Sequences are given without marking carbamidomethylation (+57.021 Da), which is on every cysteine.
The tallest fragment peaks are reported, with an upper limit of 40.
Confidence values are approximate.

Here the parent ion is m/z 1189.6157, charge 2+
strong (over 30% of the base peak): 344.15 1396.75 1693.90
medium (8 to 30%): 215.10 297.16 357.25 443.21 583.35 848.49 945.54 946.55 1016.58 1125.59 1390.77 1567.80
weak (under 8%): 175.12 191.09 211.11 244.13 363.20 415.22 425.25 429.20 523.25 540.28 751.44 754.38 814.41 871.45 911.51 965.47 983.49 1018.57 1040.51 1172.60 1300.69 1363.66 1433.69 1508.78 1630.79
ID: [Acetyl]-SVDVDKPAQPPADAPPPAPEPIK
Match confidence: high
Chemical formula: C107H168N26O35
Calculated monoisotopic mass: 2377.2165 Da
Backbone bonds with an ion: 9 of 22
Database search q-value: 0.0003
Source protein: Histidine/lysine/arginine/ornithine transport system permease protein HisM (yecS1, A0ABY3Z0F0)
Location: 2-24
Residues whose order the peaks leave open: S1-D3, D5-Q9, P10-D13, P17-A18, P19-E20, P21-K23
Annotation: [(211.11, "b2-H2O"), (215.10, "int(VD)"), (244.13, "int(DK)"), (297.16, "int(PAQ)"), (344.15, "b3"), (357.25, "y3"), (363.20, "int(APPP)"), (415.22, "a4"), (425.25, "int(KPAQ)"), (429.20, "int(VDVD)"), (443.21, "b4"), (583.35, "y5"), (751.44, "y7"), (848.49, "y8"), (945.54, "y9"), (965.47, "b9-NH3"), (1016.58, "y10"), (1396.75, "y14"), (1433.69, "b14")]

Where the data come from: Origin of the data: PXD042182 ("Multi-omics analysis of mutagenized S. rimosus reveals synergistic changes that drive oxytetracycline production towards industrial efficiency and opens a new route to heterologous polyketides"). organism=Streptomyces rimosus subsp. rimosus. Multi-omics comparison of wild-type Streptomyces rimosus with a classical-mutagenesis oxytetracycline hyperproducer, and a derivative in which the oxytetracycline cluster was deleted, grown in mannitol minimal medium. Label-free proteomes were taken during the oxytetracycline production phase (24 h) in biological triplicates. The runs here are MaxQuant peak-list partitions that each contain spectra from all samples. Conditions of this sample: material: cells. Proteolysis was carried out with trypsin. Which instrument? Q Exactive HF. The software merged each recognised isotope cluster into one peak at charge 1.